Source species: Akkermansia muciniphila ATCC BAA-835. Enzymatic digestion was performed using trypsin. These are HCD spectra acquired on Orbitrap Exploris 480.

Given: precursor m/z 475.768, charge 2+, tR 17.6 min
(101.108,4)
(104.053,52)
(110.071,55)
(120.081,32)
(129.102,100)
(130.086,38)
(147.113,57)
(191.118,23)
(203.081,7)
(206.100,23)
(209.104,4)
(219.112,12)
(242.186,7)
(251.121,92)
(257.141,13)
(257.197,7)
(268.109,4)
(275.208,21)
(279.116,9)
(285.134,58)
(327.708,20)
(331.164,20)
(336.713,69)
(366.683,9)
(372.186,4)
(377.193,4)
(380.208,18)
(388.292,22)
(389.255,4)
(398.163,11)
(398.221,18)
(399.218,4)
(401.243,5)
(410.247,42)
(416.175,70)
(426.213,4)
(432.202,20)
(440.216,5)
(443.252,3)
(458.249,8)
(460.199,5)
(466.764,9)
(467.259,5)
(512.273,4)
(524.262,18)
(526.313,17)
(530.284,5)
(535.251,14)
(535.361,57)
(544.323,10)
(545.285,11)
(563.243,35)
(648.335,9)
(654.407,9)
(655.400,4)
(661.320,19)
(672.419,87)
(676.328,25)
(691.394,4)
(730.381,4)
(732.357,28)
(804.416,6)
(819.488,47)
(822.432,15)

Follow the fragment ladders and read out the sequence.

The precursor is at m/z 475.768, its charge is 2+, and its neutral mass is 949.521 Da.

y series from the C-terminal end, starting value H2O + H+ (19.018):
y1 147.113: +128.095 = K
y2 275.208: +128.095 = K
y3 388.292: +113.084 = L/I
y4 535.361: +147.069 = F
y5 672.419: +137.058 = H
y6 819.488: +147.069 = F
Subtract the last y ion from the whole peptide (MH+): 131.04 = M

Starting from a proton (1.007), the b series reads from the N-terminus:
b2 279.116: +278.109 = possibly D + Y, or F + M (order not shown)
b3 416.175: +137.059 = H
b4 563.243: +147.068 = F
b5 676.328: +113.085 = L/I
b6 804.416: +128.088 = K
Subtract the last b ion from the whole peptide (MH+, less water): 128.10 = K

The matched peptide reads MFHFLKK and has a calculated mass of 949.521 Da. Caveat: nothing in these steps tells L from I.

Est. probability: 0.99
Assignments: 147.113: y1 +K, 275.208: y2 +K, 388.292: y3 +L, 535.361: y4 +F, 672.419: y5 +H, 336.713: y5^2, 819.488: y6 +F, 410.247: y6^2, 279.116: b2 +MF, 416.175: b3 +H, 563.243: b4 +F, 676.328: b5 +L, 804.416: b6 +K, 129.102: y1-H2O, 130.086: y1-NH3, 257.197: y2-H2O, 398.163: b3-H2O, 251.121: a2, 535.251: a4, 648.335: a5, 466.764: parent-H2O^2, 467.259: parent-NH3^2, 242.186: int. LK, 257.141: int. FH-CO, 285.134: int. FH, 389.255: int. FLK, 398.221: int. HFL, 432.202: int. FHF, 526.313: int. HFLK, 545.285: int. FHFL, 101.108: imm(K), 104.053: imm(M), 110.071: imm(H), 120.081: imm(F)